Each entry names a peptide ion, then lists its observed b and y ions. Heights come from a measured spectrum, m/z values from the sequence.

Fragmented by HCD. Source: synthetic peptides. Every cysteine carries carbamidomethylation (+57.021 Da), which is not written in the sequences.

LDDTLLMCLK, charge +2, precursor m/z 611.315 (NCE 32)
1. 147.113 350 [y1]
2. 229.118 415 [b2]
3. 260.197 311 [y2]
4. 344.145 202 [b3]
5. 420.228 461 [y3]
6. 445.193 329 [b4]
7. 551.268 655 [y4]
8. 558.277 142 [b5]
9. 664.352 1000 [y5]
10. 777.436 466 [y6]
11. 878.484 366 [y7]
12. 993.511 602 [y8]
13. 1108.538 536 [y9]

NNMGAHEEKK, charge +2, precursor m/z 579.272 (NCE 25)
1. 147.113 444 [y1]
2. 229.093 851 [b2]
3. 275.208 459 [y2]
4. 360.134 293 [b3]
5. 404.250 112 [y3]
6. 417.155 80 [b4]
7. 465.229 228 [y8(2+)]
8. 506.219 75 [b9(2+)]
9. 522.251 407 [y9(2+)]
10. 533.293 166 [y4]
11. 625.251 130 [b6]
12. 670.352 280 [y5]
13. 741.389 152 [y6]
14. 754.294 132 [b7]
15. 798.410 1000 [y7]
16. 883.336 491 [b8]
17. 929.451 688 [y8]
18. 1011.431 404 [b9]

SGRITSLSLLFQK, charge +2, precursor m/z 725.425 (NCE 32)
1. 147.113 244 [y1]
2. 275.171 264 [y2]
3. 301.162 65 [b3]
4. 401.725 61 [b8(2+)]
5. 414.246 16 [b4]
6. 422.240 380 [y3]
7. 458.267 137 [b9(2+)]
8. 514.809 113 [b10(2+)]
9. 515.294 55 [b5]
10. 535.324 100 [y4]
11. 588.343 15 [b11(2+)]
12. 602.326 18 [b6]
13. 648.408 25 [y5]
14. 715.410 101 [b7]
15. 735.440 60 [y6]
16. 802.442 267 [b8]
17. 915.526 741 [b9]
18. 1028.610 1000 [b10]
19. 1036.604 76 [y9]
20. 1149.688 21 [y10]
21. 1175.678 576 [b11]
22. 1303.737 226 [b12]

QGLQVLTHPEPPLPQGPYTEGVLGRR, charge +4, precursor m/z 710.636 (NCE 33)
1. 130.085 13 [y3(3+)]
2. 175.119 125 [y1]
3. 186.087 102 [b2]
4. 299.171 221 [b3]
5. 329.211 73 [y6(2+)]
6. 427.230 36 [b4]
7. 477.256 214 [y13(3+)]
8. 526.298 19 [b5]
9. 574.315 80 [y10(2+)]
10. 579.653 1000 [y16(3+)]
11. 602.825 238 [y11(2+)]
12. 655.018 57 [y18(3+)]
13. 657.415 43 [y6]
14. 666.855 94 [y12(2+)]
15. 700.704 101 [y19(3+)]
16. 715.381 974 [y13(2+)]
17. 734.387 43 [y20(3+)]
18. 771.923 93 [y14(2+)]
19. 772.082 158 [y21(3+)]
20. 805.104 205 [y22(3+)]
21. 820.449 284 [y15(2+)]
22. 847.791 85 [y23(3+)]
23. 868.976 942 [y16(2+)]
24. 877.489 25 [b8]
25. 885.485 66 [y24(3+)]
26. 904.492 90 [y25(3+)]
27. 933.497 49 [y17(2+)]
28. 982.023 657 [y18(2+)]
29. 1101.077 38 [y20(2+)]
30. 1157.619 27 [y21(2+)]

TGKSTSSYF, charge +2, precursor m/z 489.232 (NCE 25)
1. 159.076 22 [b2]
2. 166.086 1000 [y1]
3. 287.171 26 [b3]
4. 325.161 18 [b7(2+)]
5. 329.150 242 [y2]
6. 374.203 21 [b4]
7. 406.693 23 [b8(2+)]
8. 416.182 14 [y3]
9. 475.251 28 [b5]
10. 503.214 11 [y4]
11. 562.283 65 [b6]
12. 649.315 479 [b7]
13. 812.378 515 [b8]
14. 819.388 36 [y7]
15. 876.410 42 [y8]

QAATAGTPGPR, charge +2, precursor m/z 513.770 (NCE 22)
1. 200.103 325 [b2]
2. 271.140 221 [b3]
3. 272.172 17 [y2]
4. 329.193 31 [y3]
5. 372.188 138 [b4]
6. 378.704 136 [y8(2+)]
7. 414.222 97 [y9(2+)]
8. 426.246 717 [y4]
9. 443.225 99 [b5]
10. 500.246 16 [b6]
11. 527.294 137 [y5]
12. 584.315 1000 [y6]
13. 601.294 58 [b7]
14. 655.352 564 [y7]
15. 756.400 405 [y8]
16. 827.437 527 [y9]
17. 898.474 51 [y10]

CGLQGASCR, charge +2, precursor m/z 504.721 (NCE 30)
1. 175.119 234 [y1]
2. 218.059 548 [b2]
3. 331.143 535 [b3]
4. 422.182 190 [y3]
5. 493.219 64 [y4]
6. 550.240 1000 [y5]
7. 678.299 672 [y6]
8. 791.383 129 [y7]
9. 848.404 120 [y8]

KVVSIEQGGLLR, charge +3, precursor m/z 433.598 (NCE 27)
1. 175.119 136 [y1]
2. 201.147 17 [y3(2+)]
3. 228.171 20 [b2]
4. 229.658 17 [y4(2+)]
5. 258.169 17 [y5(2+)]
6. 288.203 238 [y2]
7. 322.198 38 [y6(2+)]
8. 327.239 89 [b3]
9. 328.703 40 [b6(2+)]
10. 386.719 4 [y7(2+)]
11. 392.732 6 [b7(2+)]
12. 401.287 85 [y3]
13. 414.271 201 [b4]
14. 421.243 13 [b8(2+)]
15. 458.309 240 [y4]
16. 515.330 1000 [y5]
17. 527.355 455 [b5]
18. 643.389 393 [y6]
19. 656.398 232 [b6]
20. 772.431 64 [y7]
21. 784.456 11 [b7]
22. 898.499 13 [b9]
23. 972.547 5 [y9]
24. 1011.583 4 [b10]

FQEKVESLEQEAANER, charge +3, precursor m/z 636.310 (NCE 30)
1. 175.119 151 [y1]
2. 245.124 7 [y4(2+)]
3. 276.134 263 [b2]
4. 280.643 27 [y5(2+)]
5. 304.162 79 [y2]
6. 405.177 94 [b3]
7. 409.194 46 [y7(2+)]
8. 418.204 254 [y3]
9. 424.711 56 [b7(2+)]
10. 473.715 19 [y8(2+)]
11. 481.253 40 [b8(2+)]
12. 489.242 567 [y4]
13. 533.272 43 [b4]
14. 545.774 106 [b9(2+)]
15. 560.279 1000 [y5]
16. 609.804 64 [b10(2+)]
17. 632.340 100 [b5]
18. 674.325 41 [b11(2+)]
19. 689.321 752 [y6]
20. 751.876 31 [y13(2+)]
21. 761.383 129 [b6]
22. 816.397 80 [y14(2+)]
23. 817.380 525 [y7]
24. 848.415 192 [b7]
25. 880.427 17 [y15(2+)]
26. 946.422 187 [y8]
27. 961.499 171 [b8]
28. 1059.506 18 [y9]
29. 1090.542 125 [b9]
30. 1146.539 24 [y10]
31. 1218.600 23 [b10]
32. 1275.581 13 [y11]

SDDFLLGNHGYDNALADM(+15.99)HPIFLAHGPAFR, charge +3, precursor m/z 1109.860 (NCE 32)
1. 175.119 109 [y1]
2. 203.066 34 [b2]
3. 318.093 308 [b3]
4. 465.162 250 [b4]
5. 490.277 67 [y4]
6. 508.277 26 [y9(2+)]
7. 547.299 253 [y5]
8. 578.246 188 [b5]
9. 613.346 242 [y11(2+)]
10. 681.875 56 [y12(2+)]
11. 684.358 276 [y6]
12. 691.330 55 [b6]
13. 748.351 31 [b7]
14. 755.393 314 [y13(2+)]
15. 755.395 314 [y7]
16. 760.326 62 [b14(2+)]
17. 848.425 38 [y15(2+)]
18. 868.479 152 [y8]
19. 999.453 74 [b9]
20. 1015.547 196 [y9]
21. 1056.474 57 [b10]
22. 1128.631 57 [y10]
23. 1165.063 44 [y21(2+)]
24. 1219.538 25 [b11]
25. 1225.684 1000 [y11]
26. 1233.592 31 [y22(2+)]
27. 1287.092 59 [b23(2+)]
28. 1290.614 20 [y23(2+)]
29. 1319.124 50 [y24(2+)]
30. 1334.565 51 [b12]
31. 1362.743 86 [y12]
32. 1509.778 20 [y13]
33. 1519.645 48 [b14]
34. 1818.793 63 [b17]

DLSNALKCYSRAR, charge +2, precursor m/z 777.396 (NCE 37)
1. 175.119 893 [y1]
2. 229.118 500 [b2]
3. 246.156 175 [y2]
4. 316.150 186 [b3]
5. 430.193 60 [b4]
6. 470.743 90 [y7(2+)]
7. 489.289 46 [y4]
8. 501.230 486 [b5]
9. 527.285 150 [y8(2+)]
10. 562.803 200 [y9(2+)]
11. 619.825 172 [y10(2+)]
12. 652.353 84 [y5]
13. 654.822 161 [b11(2+)]
14. 663.341 306 [y11(2+)]
15. 719.883 1000 [y12(2+)]
16. 812.383 216 [y6]
17. 902.440 44 [b8]
18. 940.478 174 [y7]
19. 1053.562 96 [y8]
20. 1308.636 92 [b11]

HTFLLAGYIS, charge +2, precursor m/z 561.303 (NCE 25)
1. 106.050 24 [y1]
2. 110.071 5 [immonium H]
3. 219.134 188 [y2]
4. 239.114 6 [b2]
5. 342.197 39 [b6(2+)]
6. 370.708 121 [b7(2+)]
7. 382.197 7 [y3]
8. 386.182 5 [b3]
9. 439.219 7 [y4]
10. 452.240 92 [b8(2+)]
11. 499.266 25 [b4]
12. 508.782 16 [b9(2+)]
13. 510.256 7 [y5]
14. 612.350 57 [b5]
15. 623.340 5 [y6]
16. 683.388 78 [b6]
17. 740.409 574 [b7]
18. 903.472 1000 [b8]
19. 1016.556 32 [b9]